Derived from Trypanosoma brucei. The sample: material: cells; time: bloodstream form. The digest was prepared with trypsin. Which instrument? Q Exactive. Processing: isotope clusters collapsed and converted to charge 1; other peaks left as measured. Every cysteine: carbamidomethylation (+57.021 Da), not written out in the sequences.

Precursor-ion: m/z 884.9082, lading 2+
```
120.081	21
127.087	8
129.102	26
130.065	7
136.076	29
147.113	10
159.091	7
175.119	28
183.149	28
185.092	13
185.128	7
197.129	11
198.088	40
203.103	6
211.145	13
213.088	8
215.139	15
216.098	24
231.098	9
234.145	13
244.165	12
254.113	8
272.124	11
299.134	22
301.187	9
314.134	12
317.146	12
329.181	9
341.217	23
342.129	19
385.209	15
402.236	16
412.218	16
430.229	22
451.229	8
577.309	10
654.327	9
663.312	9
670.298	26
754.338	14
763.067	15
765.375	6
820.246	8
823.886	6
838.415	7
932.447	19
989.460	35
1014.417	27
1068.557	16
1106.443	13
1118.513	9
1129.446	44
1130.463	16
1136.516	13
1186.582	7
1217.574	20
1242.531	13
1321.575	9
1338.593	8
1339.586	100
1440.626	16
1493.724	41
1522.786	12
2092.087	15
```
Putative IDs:
- GSALTPIN(+0.98)MESGNFDSK: 0.99
Modifications: deamidation on N8
Molecular formula: C74H117N19O29S
Mass error: +1.9 ppm
Intensity explained: 42%
Cleavages seen: 9 of 16
Protein match: Phosphotransferase (Tb10.70.5820, Q38C42)
Protein positions: 260-276
Precursor neutral mass: 1767.802 Da
Peak labels:
```
120.081	21 (imm(F))
127.087	8 (?)
129.102	26 (y1-H2O)
130.065	7 (?)
136.076	29 (?)
147.113	10 (y1)
159.091	7 (?)
175.119	28 (?)
183.149	28 (?)
185.092	13 (?)
185.128	7 (?)
197.129	11 (?)
198.088	40 (b3-H2O)
203.103	6 (?)
211.145	13 (?)
213.088	8 (?)
215.139	15 (?)
216.098	24 (b3)
231.098	9 (?)
234.145	13 (y2)
244.165	12 (?)
254.113	8 (?)
272.124	11 (?)
299.134	22 (?)
301.187	9 (a4)
314.134	12 (?)
317.146	12 (?)
329.181	9 (b4)
341.217	23 (?)
342.129	19 (?)
385.209	15 (?)
402.236	16 (a5)
412.218	16 (b5-H2O)
430.229	22 (b5)
451.229	8 (?)
577.309	10 (?)
654.327	9 (?)
663.312	9 (?)
670.298	26 (y12++)
754.338	14 (y7)
763.067	15 (?)
765.375	6 (?)
820.246	8 (?)
823.886	6 (?)
838.415	7 (?)
932.447	19 (?)
989.460	35 (?)
1014.417	27 (y9)
1068.557	16 (?)
1106.443	13 (?)
1118.513	9 (?)
1129.446	44 (y10)
1130.463	16 (?)
1136.516	13 (?)
1186.582	7 (?)
1217.574	20 (?)
1242.531	13 (y11)
1321.575	9 (y12-H2O)
1338.593	8 (?)
1339.586	100 (y12)
1440.626	16 (y13)
1493.724	41 (?)
1522.786	12 (?)
2092.087	15 (?)
```